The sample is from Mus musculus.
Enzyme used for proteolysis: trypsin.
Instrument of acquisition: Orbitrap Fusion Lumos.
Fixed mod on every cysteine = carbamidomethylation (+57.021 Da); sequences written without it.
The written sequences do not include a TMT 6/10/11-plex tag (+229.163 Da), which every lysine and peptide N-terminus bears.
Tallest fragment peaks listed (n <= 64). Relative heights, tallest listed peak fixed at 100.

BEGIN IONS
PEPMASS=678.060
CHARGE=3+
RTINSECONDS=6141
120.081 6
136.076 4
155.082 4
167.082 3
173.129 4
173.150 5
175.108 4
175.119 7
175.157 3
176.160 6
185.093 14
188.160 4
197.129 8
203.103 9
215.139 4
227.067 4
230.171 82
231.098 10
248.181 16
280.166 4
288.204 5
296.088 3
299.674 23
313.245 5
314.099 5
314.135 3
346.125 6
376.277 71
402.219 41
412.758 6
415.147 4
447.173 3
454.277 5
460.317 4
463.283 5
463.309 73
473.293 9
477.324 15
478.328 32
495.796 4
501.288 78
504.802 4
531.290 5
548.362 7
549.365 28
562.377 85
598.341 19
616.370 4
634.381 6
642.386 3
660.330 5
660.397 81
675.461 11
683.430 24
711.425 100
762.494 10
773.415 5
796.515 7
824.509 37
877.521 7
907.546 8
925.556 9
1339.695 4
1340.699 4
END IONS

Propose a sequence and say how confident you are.
GDVPILTTEDSIVSK 99%

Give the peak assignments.
ion	m/z
y(1)	376.277
y(2)	463.309
y(3)	562.377
y(4)	675.461
y(5)	762.494
y(6)	877.521
b(2)	402.219
b(3)	501.288
b(4)	598.341
b(5)	711.425
b(6)	824.509
b(7)	925.556
b(7)-H2O	907.546
b(11)-H2O	1339.695
a(3)	473.293
a(5)	683.430
a(6)	796.515
internal TT-CO	175.108
internal TT-H2O	185.093
internal VP	197.129
internal TT	203.103
internal LT	215.139
internal TE	231.098
internal TED	346.125
internal TTED	447.173
intact tag	230.171
b(11)-H2O isotope	1340.699

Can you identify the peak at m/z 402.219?
The ion at m/z 402.219 is b(2), corresponding to the first 2 residues (GD), charge 1+.